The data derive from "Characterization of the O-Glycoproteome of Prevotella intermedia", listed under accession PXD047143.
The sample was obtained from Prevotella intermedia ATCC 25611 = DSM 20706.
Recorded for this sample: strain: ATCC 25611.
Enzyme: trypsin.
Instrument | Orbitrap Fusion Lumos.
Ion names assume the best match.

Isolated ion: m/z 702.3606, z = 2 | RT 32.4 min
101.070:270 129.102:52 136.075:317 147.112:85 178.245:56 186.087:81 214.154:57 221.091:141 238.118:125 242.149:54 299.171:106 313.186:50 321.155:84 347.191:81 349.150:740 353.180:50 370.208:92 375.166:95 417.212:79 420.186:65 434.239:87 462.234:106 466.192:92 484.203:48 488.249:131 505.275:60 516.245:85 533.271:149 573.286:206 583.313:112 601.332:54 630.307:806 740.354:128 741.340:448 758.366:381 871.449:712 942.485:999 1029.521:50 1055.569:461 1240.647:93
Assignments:
147.112: y1 +K
347.191: y3 +AE
573.286: y5 +PE
630.307: y6 +G
758.366: y7 +Q
871.449: y8 +I
942.485: y9 +A
1055.569: y10 +L
1240.647: y12 +GQ
221.091: b2 +YG
349.150: b3 +Q
462.234: b4 +L
533.271: b5 +A
129.102: y1-18
740.354: y7-18
741.340: y7-17
583.313: y11-18^2
516.245: b5-17
321.155: a3
434.239: a4
505.275: a5
186.087: int(GQ)
214.154: int(QL-28)
242.149: int(QL)
299.171: int(GQL)
313.186: int(QLA)
370.208: int(GQLA)
101.070: immonium Q
136.075: immonium Y
Peptide matches:
- YGQLAIQGPEAEK, 0.99
PTMs: none | Chemical formula: C62H98N16O21 | Theoretical neutral mass: 1402.7092 Da | Mass error: -1.8 ppm | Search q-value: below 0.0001 | Protein: Aminomethyltransferase (gcvT, A0A246ET92) | Neutral mass: 1402.707 Da | Residues the ladder does not order: P9-E10, A11-E12